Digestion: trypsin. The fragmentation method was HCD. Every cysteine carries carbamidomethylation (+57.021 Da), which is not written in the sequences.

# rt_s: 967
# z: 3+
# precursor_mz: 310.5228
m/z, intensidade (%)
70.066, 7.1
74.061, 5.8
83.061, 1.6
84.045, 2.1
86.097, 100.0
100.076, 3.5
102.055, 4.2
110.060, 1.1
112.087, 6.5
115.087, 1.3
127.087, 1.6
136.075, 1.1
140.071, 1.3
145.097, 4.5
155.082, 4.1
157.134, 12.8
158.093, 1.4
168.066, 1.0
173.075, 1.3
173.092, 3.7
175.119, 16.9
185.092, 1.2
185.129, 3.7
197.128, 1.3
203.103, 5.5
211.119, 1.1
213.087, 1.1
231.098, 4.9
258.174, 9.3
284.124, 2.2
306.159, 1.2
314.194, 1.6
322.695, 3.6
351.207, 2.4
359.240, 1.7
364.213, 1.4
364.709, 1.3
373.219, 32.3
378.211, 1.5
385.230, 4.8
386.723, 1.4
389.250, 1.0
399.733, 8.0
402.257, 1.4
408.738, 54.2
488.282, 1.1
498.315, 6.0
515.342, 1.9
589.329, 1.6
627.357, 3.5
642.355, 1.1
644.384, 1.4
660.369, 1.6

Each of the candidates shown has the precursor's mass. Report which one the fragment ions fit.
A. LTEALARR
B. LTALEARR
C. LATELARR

C fits best. The number of matched b and y ions is 5 for A, 5 for B and 9 for C.

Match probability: 0.99
Ions assigned:
- imm T, 74.061
- imm E-H2O, 84.045
- imm L/I, 86.097
- imm E, 102.055
- imm R-NH3, 112.087
- internal AT-CO, 145.097
- internal AT-H2O, 155.082
- a2, 157.134
- y1-NH3, 158.093
- internal AT, 173.092
- y1, 175.119
- b2, 185.129
- internal TE-CO, 203.103
- internal TE-H2O, 213.087
- internal TE, 231.098
- y4++, 258.174
- y2-NH3, 314.194
- y5++, 322.695
- y6-H2O++, 364.213
- y6-NH3++, 364.709
- y6++, 373.219
- y3-NH3, 385.230
- y7-H2O++, 399.733
- y3, 402.257
- y7++, 408.738
- y4-NH3, 498.315
- y4, 515.342
- y5-NH3, 627.357
- y5, 644.384